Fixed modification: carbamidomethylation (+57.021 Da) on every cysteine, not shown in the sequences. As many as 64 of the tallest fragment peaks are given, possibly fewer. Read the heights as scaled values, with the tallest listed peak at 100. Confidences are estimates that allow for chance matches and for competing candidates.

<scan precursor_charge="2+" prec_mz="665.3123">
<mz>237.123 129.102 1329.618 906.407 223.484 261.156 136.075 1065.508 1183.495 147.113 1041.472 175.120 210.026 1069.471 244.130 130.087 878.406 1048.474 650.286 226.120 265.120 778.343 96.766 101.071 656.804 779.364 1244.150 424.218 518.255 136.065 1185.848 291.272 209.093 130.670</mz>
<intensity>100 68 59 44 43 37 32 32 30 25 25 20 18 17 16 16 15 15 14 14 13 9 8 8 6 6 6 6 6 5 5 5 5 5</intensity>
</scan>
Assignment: TYGGRDQQYNK (99%)
Precursor error: -0.7 ppm | Matched intensity: 80% | Cleavages seen: 6 of 10 | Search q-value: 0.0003 | Protein match: ATP-dependent RNA helicase DBP2 (DBP2, P24783) | Location: 2-12 | Taxon: Saccharomyces cerevisiae
Peak labels: 237.123 [a2] | 129.102 [y1-H2O] | 1329.618 [prec] | 906.407 [b8] | 261.156 [y2] | 136.075 [imm. Y] | 1065.508 [y9] | 1183.495 [b10] | 147.113 [y1] | 1041.472 [a9] | 1069.471 [b9] | 244.130 [y2-NH3] | 130.087 [y1-NH3] | 878.406 [a8] | 1048.474 [y9-NH3] | 650.286 [b6] | 265.120 [b2] | 778.343 [b7] | 101.071 [imm. Q] | 656.804 [prec-NH3 2+] | 424.218 [y3]

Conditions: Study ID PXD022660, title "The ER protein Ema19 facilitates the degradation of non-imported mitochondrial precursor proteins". Species in the dataset: Chlamydomonas reinhardtii and Saccharomyces cerevisiae. Sample conditions: material: cell lysate; medium: full medium with 2% glucose; extract: GFP-Trap co-immunoprecipitation, on-bead tryptic digest. Digested with trypsin. Which instrument? Q Exactive HF. Note that fragments of known charge are reported as if singly charged.